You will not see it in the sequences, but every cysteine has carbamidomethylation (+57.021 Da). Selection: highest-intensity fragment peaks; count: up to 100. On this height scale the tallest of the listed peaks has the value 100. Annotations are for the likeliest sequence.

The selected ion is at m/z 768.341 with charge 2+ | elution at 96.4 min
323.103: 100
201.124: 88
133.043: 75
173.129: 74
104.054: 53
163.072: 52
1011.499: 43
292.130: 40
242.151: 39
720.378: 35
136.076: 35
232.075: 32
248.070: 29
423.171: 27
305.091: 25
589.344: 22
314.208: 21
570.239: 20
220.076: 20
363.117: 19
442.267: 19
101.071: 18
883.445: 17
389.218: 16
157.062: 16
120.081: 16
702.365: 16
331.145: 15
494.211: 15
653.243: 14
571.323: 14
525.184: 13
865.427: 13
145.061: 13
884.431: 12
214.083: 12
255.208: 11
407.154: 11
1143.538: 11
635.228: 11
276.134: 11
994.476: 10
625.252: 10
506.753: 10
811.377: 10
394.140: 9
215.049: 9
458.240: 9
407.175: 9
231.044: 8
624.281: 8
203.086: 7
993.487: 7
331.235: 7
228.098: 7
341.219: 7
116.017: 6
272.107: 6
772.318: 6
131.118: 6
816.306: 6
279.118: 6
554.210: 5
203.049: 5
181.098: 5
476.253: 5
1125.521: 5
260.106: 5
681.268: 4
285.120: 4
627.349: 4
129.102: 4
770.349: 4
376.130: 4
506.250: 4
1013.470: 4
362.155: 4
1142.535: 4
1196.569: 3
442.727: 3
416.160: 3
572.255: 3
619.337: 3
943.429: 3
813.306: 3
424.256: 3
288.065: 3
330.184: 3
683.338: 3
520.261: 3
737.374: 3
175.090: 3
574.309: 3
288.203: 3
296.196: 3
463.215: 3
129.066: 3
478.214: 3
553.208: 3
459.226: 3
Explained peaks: y2 = 163.072; y3 = 323.103; y4 = 394.140; y5 = 525.184; y6 = 653.243; y7 = 816.306; b2 = 201.124; b3 = 314.208; b4 = 442.267; b5 = 589.344; b6 = 720.378; b7 = 883.445; b8 = 1011.499; b9 = 1142.535; y2-H2O = 145.061; y3-H2O = 305.091; y4-H2O = 376.130; y6-H2O = 635.228; b3-H2O = 296.196; b4-H2O = 424.256; b5-H2O = 571.323; b6-H2O = 702.365; b7-H2O = 865.427; b8-H2O = 993.487; b8-NH3 = 994.476; b9-NH3 = 1125.521; a2 = 173.129; int. MA-CO = 175.090; int. MA = 203.086; int. CS-CO = 220.076; int. AC = 232.075; int. IQ = 242.151; int. CS = 248.070; int. QM = 260.106; int. QF = 276.134; int. FM = 279.118; int. YQ = 292.130; int. QMA = 331.145; int. VIQ = 341.219; int. MAC = 363.117; int. IQF = 389.218; int. QFM = 407.175; int. MYQ = 423.171; int. YQMA = 494.211; int. IQFM = 520.261; int. MYQM = 554.210; int. QFMY = 570.239; Q immonium = 101.071; M immonium = 104.054; F immonium = 120.081; C(cam) immonium = 133.043; Y immonium = 136.076
Sequence: TVIQFMYQMACSG - secure
PTMs: only the fixed ones
Calculated monoisotopic mass: 1534.6618 Da
Cleavages seen: 10 of 12
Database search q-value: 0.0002
Protein match: Cytosol aminopeptidase (loopin-1, Q7K2S9)
Residues: 514-526
Species: Drosophila melanogaster

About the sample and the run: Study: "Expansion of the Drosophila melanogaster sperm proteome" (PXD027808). Sample source (organism): Drosophila melanogaster. Conditions of this sample: strain: w1118; material: sperm from seminal vesicles; time: 7 days old; medium: cornmeal medium. Protease for the digest: trypsin. Recorded on Q Exactive.